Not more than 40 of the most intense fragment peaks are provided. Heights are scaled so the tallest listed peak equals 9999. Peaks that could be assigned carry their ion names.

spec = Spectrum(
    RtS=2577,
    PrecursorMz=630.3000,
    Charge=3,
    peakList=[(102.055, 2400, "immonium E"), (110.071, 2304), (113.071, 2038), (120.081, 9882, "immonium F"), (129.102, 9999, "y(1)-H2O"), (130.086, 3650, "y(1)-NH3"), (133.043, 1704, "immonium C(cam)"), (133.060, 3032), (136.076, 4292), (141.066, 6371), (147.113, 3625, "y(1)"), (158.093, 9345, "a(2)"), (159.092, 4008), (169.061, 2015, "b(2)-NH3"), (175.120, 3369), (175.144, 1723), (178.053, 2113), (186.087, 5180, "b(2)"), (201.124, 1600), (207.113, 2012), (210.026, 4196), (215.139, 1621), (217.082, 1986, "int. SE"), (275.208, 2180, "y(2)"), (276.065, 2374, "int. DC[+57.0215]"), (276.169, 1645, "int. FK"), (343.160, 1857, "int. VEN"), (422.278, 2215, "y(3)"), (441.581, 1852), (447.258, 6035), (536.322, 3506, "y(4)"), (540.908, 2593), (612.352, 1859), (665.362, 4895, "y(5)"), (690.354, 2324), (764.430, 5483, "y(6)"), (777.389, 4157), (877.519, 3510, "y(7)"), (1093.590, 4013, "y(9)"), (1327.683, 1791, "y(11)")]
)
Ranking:
* NADC[+57.0215]TSFSELVENFKK | probable
Modified residues: carbamidomethylation on C4
Chemical formula: C81H125N21O29S
Calculated mass: 1887.8673 Da
Explained intensity: 59%
Cleavages seen: 10 of 15
Source protein: Cation channel sperm-associated protein 3 (CATSPER3, Q86XQ3)
Measured neutral mass: 1887.878 Da
Order not shown by the fragments: N1-A2, D3-T5, S6-F7, S8-E9

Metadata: Origin (species): Homo sapiens. Sample conditions: material: ejaculated spermatozoa. Protein digestion was performed with trypsin. The data were collected using HCD fragmentation.